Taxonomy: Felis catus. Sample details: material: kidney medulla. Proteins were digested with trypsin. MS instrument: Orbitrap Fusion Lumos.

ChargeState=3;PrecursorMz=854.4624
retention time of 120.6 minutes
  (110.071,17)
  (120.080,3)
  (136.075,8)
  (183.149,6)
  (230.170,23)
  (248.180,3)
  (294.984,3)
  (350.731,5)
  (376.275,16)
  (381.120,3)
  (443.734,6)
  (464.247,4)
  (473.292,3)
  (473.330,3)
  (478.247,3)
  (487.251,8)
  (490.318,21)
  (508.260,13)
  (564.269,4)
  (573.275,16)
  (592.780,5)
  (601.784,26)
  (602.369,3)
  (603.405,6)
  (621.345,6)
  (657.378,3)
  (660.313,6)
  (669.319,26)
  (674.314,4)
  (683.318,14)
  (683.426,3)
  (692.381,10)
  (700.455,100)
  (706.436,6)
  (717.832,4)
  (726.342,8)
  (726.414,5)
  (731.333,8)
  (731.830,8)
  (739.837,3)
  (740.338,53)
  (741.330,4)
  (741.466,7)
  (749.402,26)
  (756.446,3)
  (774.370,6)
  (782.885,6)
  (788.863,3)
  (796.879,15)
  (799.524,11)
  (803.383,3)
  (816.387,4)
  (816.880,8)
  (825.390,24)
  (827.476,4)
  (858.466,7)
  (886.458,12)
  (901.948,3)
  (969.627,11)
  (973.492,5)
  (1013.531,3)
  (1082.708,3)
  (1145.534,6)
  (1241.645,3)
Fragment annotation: 376.275 = y1, 490.318 = y2, 603.405 = y3, 700.455 = y4, 350.731 = y4++, 799.524 = y5, 969.627 = y7, 1082.708 = y8, 508.260 = b2, 621.345 = b3, 692.381 = b4, 749.402 = b5, 886.458 = b6, 443.734 = b6++, 973.492 = b7, 487.251 = b7++, 1145.534 = b9, 573.275 = b9++, 601.784 = b10++, 683.318 = b11++, 740.338 = b12++, 796.879 = b13++, 825.390 = b14++, 473.292 = y2-NH3, 683.426 = y4-NH3, 478.247 = b7-H2O++, 564.269 = b9-H2O++, 592.780 = b10-H2O++, 674.314 = b11-H2O++, 731.333 = b12-H2O++, 731.830 = b12-NH3++, 816.387 = b14-H2O++, 816.880 = b14-NH3++, 858.466 = a6, 110.071 = imm H, 136.075 = imm Y, 230.170 = whole tag
Rank 1: [TMT6plex]-YDIAGHSGDGYNIGLVPINK[TMT6plex]
Probability correct: 99%
Alternative assignments: nothing close
Formula: C110[13C]8H183N27[15N]2O34
Monoisotopic mass: 2560.3691 Da
Bond coverage: 17 of 19
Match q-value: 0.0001
Taxon: Felis catus
Residues the ladder does not order: Y1-D2, G8-D9